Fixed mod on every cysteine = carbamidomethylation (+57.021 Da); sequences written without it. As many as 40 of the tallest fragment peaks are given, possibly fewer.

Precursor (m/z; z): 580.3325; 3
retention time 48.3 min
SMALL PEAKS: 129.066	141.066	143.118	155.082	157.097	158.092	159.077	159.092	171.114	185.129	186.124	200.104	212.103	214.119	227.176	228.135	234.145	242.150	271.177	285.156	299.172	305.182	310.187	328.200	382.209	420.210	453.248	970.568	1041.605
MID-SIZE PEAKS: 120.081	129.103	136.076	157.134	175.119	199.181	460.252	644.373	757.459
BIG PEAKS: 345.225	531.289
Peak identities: 345.225 [y3], 531.289 [y5], 644.373 [y6], 175.119 [y1], 757.459 [y7], 129.103 [internal GV-CO], 199.181 [internal LL-CO], 460.252 [y4], 157.134 [internal AL-CO], 970.568 [y10], 143.118 [internal LG-CO], 158.092 [y1-NH3], 171.114 [internal LG], 453.248 [b6-H2O], 185.129 [internal AL], 271.177 [y2-NH3], 228.135 [internal AGV], 299.172 [b4], 214.119 [internal GGV], 1041.605 [y11], 328.200 [y3-NH3], 159.077 [internal GT], 129.066 [b2], 200.104 [internal AAG], 285.156 [internal GVAG], 141.066 [internal GT-H2O], 157.097 [internal GV], 227.176 [internal LL], 242.150 [b3], 382.209 [b5-H2O]
Shortlist:
- GALGTAAGVAGGVLLADGIR (confident)
Modifications: none; Mass error: +1.1 ppm; Explained intensity: 82%; Bonds covered: 11 of 19; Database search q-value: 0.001

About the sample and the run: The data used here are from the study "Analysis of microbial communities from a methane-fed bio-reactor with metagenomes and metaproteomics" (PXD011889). Sample conditions: organism: bioreactor microbial community (Methylocystis, Pseudoxanthomonas, Meiothermus); treatment: methane with selenate as electron acceptor. The digestion used trypsin. The spectra come from Q Exactive Plus, and fragmentation was by HCD.